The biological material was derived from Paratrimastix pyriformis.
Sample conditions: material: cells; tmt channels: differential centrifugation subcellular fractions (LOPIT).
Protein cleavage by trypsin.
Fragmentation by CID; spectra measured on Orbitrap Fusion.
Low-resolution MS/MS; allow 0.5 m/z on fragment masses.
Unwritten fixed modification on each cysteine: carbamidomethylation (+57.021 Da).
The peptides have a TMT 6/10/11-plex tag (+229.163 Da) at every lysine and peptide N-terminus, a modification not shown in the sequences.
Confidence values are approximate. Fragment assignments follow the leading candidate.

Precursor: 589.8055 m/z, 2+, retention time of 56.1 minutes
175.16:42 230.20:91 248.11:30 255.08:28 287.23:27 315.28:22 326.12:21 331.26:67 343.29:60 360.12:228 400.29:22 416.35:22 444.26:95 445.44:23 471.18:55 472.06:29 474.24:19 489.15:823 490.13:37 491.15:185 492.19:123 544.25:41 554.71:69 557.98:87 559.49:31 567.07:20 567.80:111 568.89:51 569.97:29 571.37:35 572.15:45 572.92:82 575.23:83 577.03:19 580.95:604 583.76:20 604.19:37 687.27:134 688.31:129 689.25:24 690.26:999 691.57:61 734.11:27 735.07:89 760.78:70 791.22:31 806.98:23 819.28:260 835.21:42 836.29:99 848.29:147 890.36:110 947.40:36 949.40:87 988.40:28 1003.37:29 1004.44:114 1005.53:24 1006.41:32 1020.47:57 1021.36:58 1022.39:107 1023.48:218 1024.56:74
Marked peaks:
mz,ion
175.16,y1 +R
360.12,y3 +AN
489.15,y4 +E
604.19,y5 +D
848.29,y7 +IM
331.26,b1 +T
444.26,b2 +I
575.23,b3 +M
690.26,b4 +D
819.28,b5 +E
890.36,b6 +A
1004.44,b7 +N
471.18,y4-H2O
580.95,p-H2O++
445.44,b2 isotope
490.13,y4 isotope
1005.53,b7 isotope
Candidate: TIMDEANR, 99%
Modified residues: only the fixed ones | Precursor error: +0.0 ppm | Matched intensity: 57% | Bond coverage: 7 of 7 | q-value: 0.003 | From protein: Actin-binding protein F (PAPYR_115, A0ABQ8UXR4) | Position in protein: 555-562 | Precursor neutral mass: 1177.596 Da | Residues whose order the peaks leave open: none